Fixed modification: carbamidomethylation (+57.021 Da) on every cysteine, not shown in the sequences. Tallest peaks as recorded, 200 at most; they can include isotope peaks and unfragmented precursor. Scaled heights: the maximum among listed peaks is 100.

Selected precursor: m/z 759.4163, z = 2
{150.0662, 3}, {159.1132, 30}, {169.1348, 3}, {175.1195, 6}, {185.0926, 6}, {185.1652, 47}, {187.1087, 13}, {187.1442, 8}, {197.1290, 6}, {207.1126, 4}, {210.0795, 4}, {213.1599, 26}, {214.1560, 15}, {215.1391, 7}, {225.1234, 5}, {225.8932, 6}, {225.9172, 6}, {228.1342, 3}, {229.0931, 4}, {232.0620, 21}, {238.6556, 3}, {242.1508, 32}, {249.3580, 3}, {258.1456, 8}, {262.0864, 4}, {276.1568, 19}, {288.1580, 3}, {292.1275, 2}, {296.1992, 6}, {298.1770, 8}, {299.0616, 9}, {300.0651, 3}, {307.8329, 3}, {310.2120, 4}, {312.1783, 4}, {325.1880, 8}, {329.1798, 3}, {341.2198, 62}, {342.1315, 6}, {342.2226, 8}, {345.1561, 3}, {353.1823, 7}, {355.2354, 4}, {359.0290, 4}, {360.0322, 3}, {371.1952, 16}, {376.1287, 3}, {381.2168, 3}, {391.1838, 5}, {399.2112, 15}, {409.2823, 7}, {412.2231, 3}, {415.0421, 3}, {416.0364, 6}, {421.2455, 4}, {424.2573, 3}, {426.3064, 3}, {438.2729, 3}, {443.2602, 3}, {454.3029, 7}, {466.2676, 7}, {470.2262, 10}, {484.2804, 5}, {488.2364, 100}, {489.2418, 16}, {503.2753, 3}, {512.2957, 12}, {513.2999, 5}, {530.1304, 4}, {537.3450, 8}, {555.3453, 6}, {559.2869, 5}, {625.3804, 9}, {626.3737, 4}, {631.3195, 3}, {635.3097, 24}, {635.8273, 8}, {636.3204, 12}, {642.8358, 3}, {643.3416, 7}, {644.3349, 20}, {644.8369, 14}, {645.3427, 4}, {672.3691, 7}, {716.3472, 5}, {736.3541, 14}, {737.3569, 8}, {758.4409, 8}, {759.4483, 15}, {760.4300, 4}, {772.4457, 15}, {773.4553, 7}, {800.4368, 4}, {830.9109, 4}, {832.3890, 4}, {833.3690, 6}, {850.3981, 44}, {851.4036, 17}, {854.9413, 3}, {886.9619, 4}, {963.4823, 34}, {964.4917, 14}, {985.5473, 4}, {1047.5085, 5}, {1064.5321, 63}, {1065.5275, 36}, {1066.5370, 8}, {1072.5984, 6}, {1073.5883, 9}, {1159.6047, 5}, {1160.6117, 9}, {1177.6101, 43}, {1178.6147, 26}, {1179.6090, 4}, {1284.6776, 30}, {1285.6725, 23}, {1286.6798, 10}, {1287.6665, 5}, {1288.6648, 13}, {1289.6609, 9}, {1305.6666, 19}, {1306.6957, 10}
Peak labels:
185.1652  a2
187.1442  int. LT-CO
197.1290  int. LT-H2O
213.1599  b2
214.1560  int. LQ-CO
215.1391  int. LT
228.1342  int. IN
242.1508  int. LQ
258.1456  y2-H2O
276.1568  y2
341.2198  b3
342.1315  int. PDE
342.2226  b3 isotope
355.2354  int. LQL
391.1838  y3
426.3064  a4
454.3029  b4
470.2262  y4-H2O
488.2364  y4
489.2418  y4 isotope
537.3450  b5-H2O
635.3097  y5
644.3349  y11-H2O++
644.8369  y11-H2O++ isotope
645.3427  y11-H2O++ 2nd isotope
736.3541  y6
737.3569  y6 isotope
832.3890  y7-H2O
833.3690  y7-NH3
850.3981  y7
851.4036  y7 isotope
963.4823  y8
964.4917  y8 isotope
1047.5085  y9-NH3
1064.5321  y9
1065.5275  y9 isotope
1066.5370  y9 2nd isotope
1159.6047  y10-H2O
1177.6101  y10
1178.6147  y10 isotope
1179.6090  y10 2nd isotope
1287.6665  y11-H2O
1305.6666  y11
Shortlist:
1. VLQLTINTFPDEK | 99%
Modified residues: none | Monoisotopic mass: 1516.8137 Da | Error: +2.9 ppm | Intensity explained: 59% | Cleavages seen: 10 of 12 | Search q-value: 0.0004 | Observed mass: 1516.818 Da

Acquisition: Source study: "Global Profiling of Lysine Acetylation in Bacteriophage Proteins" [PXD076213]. Enzymatic digestion was performed using trypsin. For these measurements the instrument was Q Exactive HF and fragmentation was done by HCD.